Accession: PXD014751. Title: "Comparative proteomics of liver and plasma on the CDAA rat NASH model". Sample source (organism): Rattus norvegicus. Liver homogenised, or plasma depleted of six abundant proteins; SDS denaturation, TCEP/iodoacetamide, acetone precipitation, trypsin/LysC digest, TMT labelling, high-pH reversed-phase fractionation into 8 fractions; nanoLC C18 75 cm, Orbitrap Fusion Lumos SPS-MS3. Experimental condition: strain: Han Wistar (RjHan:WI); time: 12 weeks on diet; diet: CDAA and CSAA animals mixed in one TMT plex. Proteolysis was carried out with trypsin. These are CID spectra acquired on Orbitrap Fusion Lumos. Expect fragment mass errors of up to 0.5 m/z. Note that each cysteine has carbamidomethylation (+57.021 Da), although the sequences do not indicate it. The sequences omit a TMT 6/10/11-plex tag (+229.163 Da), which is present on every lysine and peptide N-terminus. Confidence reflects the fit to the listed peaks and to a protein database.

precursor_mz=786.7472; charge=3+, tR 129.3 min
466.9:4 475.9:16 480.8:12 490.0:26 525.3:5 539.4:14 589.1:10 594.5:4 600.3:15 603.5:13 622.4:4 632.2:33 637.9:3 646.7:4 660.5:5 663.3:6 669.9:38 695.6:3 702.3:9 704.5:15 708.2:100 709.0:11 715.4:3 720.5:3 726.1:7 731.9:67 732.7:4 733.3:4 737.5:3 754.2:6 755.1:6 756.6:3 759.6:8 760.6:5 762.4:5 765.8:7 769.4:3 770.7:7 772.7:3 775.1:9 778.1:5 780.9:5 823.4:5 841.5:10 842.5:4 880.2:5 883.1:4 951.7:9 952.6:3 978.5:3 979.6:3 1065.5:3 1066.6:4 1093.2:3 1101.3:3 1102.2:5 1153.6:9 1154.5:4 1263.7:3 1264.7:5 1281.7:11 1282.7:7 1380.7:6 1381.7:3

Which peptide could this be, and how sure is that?
1. ELQPGSHVQSDKEIDAF (99%)

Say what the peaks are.
mz,ion
951.7,y6
1066.6,y7
1153.6,y8
1281.7,y9
1380.7,y10
759.6,y11^2
880.2,y14^2
600.3,b3
841.5,b6
978.5,b7
490.0,b7^2
539.4,b8^2
603.5,b9^2
704.5,b11^2
883.1,b12^2
589.1,b12^3
632.2,b13^3
669.9,b14^3
708.2,b15^3
731.9,b16^3
737.5,b5-NH3
842.5,b6 13C
952.6,y6 13C
1154.5,y8 13C
1282.7,y9 13C
1381.7,y10 13C

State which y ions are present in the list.
y6, y7, y8, y9, y10, y11 and y14.

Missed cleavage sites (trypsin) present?
Yes; the enzyme missed 1, after K12.